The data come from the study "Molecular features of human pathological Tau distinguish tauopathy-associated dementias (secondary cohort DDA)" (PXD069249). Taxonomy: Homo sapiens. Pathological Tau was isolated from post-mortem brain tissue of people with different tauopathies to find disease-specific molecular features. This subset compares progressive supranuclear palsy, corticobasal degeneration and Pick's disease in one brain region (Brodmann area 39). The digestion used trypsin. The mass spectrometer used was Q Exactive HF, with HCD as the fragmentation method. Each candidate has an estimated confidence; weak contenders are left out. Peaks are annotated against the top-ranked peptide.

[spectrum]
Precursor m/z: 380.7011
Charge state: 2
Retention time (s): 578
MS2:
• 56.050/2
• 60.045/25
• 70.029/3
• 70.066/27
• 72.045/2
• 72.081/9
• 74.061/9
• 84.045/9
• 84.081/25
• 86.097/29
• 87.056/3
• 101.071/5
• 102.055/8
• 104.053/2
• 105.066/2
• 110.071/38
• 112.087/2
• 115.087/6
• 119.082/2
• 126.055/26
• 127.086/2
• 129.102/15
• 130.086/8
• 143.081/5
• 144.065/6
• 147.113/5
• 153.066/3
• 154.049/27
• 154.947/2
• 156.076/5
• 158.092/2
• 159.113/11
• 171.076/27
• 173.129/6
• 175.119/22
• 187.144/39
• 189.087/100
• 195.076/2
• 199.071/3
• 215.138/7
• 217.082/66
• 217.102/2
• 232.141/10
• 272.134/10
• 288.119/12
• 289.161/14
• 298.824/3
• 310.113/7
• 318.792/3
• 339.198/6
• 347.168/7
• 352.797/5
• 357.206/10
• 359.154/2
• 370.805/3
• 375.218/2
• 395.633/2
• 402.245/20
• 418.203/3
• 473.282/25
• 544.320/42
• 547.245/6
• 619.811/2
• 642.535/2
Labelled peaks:
  60.045 a1
  84.045 imm(E-H2O)
  86.097 imm(L/I)
  87.056 imm(N)
  102.055 imm(E)
  112.087 imm(R-NH3)
  115.087 int(AA-CO)
  143.081 int(AA)
  158.092 y1-NH3
  175.119 y1
  189.087 a2
  199.071 b2-H2O
  217.082 b2
  272.134 y2-NH3
  288.119 b3
  289.161 y2
  359.154 b4
  402.245 y3
  473.282 y4
  544.320 y5
Suggested sequence: SEAAINR
Estimated confidence: 98%
Modified residues: none | Molecular formula: C30H53N11O12 | Mass error: +0.2 ppm | Intensity explained: 51% | Bonds covered: 5 of 6 | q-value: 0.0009 | Specificity: one end was not made by the enzyme